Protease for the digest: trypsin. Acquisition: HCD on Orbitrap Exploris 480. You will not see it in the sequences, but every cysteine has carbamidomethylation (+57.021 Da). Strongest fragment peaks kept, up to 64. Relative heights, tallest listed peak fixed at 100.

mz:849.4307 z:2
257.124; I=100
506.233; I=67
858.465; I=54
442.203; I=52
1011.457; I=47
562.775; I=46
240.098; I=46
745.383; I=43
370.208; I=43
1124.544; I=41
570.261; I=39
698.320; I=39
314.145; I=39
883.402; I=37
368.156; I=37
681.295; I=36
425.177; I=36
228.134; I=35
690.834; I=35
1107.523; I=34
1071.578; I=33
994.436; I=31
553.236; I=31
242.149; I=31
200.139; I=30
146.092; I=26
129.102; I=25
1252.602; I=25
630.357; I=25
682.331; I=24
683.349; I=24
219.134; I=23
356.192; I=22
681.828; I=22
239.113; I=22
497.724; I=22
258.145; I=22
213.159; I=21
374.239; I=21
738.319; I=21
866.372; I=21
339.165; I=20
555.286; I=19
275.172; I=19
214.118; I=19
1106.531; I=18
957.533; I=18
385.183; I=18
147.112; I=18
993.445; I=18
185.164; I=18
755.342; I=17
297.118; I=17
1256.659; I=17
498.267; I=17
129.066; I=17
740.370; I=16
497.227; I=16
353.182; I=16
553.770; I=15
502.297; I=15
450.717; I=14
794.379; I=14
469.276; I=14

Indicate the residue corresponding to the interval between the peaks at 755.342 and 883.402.
A residue mass of 128.059, that of glutamine (Q), matches the observed gap of 128.060.

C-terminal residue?
S, serine.

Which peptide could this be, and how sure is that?
QQQGQQGQQLQQVIS [high, 99%]

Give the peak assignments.
185.16 -> internal VI-CO | 200.14 -> internal QV-CO | 213.16 -> internal VI | 219.13 -> y2 | 228.13 -> internal QV | 239.11 -> b2-H2O | 240.10 -> b2-NH3 | 242.15 -> internal QL | 257.12 -> b2 | 314.15 -> internal QQG | 356.19 -> internal QQV | 368.16 -> b3-NH3 | 370.21 -> internal QQL | 385.18 -> b3 | 425.18 -> b4-NH3 | 442.20 -> b4 | 469.28 -> internal LQQV | 498.27 -> internal QQLQ | 553.24 -> b5-NH3 | 570.26 -> b5 | 681.30 -> b6-NH3 | 698.32 -> b6 | 738.32 -> b7-NH3 | 755.34 -> b7 | 866.37 -> b8-NH3 | 883.40 -> b8 | 993.45 -> b9-H2O | 994.44 -> b9-NH3 | 1011.46 -> b9 | 1106.53 -> b10-H2O | 1107.52 -> b10-NH3 | 1124.54 -> b10 | 1252.60 -> b11 | 1256.66 -> y11

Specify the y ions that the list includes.
y2 and y11.

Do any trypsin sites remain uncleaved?
No site was missed.